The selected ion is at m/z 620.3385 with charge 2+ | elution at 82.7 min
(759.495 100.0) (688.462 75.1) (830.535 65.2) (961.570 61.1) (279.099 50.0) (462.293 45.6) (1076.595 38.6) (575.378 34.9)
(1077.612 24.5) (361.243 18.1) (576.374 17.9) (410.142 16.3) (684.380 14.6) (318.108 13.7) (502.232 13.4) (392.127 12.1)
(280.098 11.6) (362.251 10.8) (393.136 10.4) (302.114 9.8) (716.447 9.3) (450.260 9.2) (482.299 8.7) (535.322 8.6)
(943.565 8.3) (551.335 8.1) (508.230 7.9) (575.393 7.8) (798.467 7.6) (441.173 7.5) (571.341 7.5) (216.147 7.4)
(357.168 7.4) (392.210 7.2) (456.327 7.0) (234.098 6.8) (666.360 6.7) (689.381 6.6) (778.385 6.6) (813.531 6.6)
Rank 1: YDMAALLTTIK 0.99
Modifications: none | Formula: C56H94N12O17S | Monoisotopic mass: 1238.6581 Da | Precursor error: +3.5 ppm | Share of listed intensity explained: 67% | Cleavages seen: 8 of 10 | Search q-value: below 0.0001 | Specificity: one end was not made by the enzyme | Order taken from the database: T9-K11
Annotated peaks:
- 279.099: b2
- 361.243: y3
- 392.127: b3-H2O
- 410.142: b3
- 462.293: y4
- 575.378: y5
- 688.462: y6
- 759.495: y7
- 778.385: b7
- 830.535: y8
- 943.565: y9-H2O
- 961.570: y9
- 1076.595: y10

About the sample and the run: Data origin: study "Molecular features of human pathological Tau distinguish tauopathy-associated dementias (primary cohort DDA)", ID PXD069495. The sample material stems from Homo sapiens. Experimental condition: material: cerebral cortex; clinical group: Alzheimer disease; extract: sarkosyl-insoluble fraction. Enzymatic digestion was performed using trypsin. Measured on timsTOF Pro.